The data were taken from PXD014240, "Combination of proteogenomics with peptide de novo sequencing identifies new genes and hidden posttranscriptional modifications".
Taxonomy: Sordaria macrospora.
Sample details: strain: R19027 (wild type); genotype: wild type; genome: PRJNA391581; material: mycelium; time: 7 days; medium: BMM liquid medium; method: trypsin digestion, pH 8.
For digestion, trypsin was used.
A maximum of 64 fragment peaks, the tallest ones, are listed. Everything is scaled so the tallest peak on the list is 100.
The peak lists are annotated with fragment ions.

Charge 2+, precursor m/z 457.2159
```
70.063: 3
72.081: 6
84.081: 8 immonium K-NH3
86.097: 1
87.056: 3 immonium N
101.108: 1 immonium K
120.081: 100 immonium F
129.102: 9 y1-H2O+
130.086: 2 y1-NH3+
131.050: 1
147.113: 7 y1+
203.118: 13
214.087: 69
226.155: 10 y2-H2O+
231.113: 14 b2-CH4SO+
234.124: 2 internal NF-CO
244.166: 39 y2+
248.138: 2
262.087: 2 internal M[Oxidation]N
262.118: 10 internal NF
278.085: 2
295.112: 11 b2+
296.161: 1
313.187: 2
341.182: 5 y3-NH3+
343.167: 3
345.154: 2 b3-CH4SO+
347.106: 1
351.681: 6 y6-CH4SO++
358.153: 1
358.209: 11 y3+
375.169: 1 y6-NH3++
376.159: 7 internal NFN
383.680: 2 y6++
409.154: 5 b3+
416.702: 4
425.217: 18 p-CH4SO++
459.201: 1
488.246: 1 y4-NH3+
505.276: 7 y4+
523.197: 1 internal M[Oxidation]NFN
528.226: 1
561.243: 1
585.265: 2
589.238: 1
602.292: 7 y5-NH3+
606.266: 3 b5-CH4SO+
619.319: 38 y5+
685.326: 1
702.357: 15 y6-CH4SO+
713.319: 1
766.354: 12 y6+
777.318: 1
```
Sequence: FM[Oxidation]NFNPK (99%)
Modifications: oxidation on M2
Molecular formula: C42H60N10O11S
Calculated mass: 912.4164 Da
Intensity explained: 75%
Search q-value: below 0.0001
Stretches of unproven order: none